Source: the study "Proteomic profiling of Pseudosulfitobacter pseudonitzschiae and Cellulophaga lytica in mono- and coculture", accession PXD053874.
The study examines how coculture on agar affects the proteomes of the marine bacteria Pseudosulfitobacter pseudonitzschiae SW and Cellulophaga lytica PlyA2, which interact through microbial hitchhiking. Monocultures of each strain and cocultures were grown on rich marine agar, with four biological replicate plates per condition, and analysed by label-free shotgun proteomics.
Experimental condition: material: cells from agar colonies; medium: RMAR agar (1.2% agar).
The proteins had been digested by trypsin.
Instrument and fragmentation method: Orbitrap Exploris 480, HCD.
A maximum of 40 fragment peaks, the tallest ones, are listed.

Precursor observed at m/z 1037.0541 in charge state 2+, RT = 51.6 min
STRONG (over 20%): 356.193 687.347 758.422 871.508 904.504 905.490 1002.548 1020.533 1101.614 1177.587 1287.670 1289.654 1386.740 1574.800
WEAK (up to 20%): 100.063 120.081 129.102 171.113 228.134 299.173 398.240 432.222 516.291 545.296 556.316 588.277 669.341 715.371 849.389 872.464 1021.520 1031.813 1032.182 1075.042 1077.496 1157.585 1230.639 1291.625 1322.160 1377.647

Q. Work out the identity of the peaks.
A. 432.222: y3; 545.296: y4; 758.422: y6; 871.508: y7; 1002.548: y8; 1101.614: y9; 1230.639: y10; 1287.670: y11; 1386.740: y12; 1574.800: y14; 171.113: b2; 398.240: b5; 556.316: b7; 687.347: b8; 669.341: b8-18; 228.134: internal-LN

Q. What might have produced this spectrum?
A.
1) AVVGATGMVGEVMLNVLQER [0.90]

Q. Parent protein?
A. Aspartate-semialdehyde dehydrogenase (asd, F0RG43, Cellulophaga lytica), residues 4 to 23.

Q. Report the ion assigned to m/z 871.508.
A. Ion y7 is the peak at m/z 871.508: the last 7 residues (LNVLQER), charge 1+.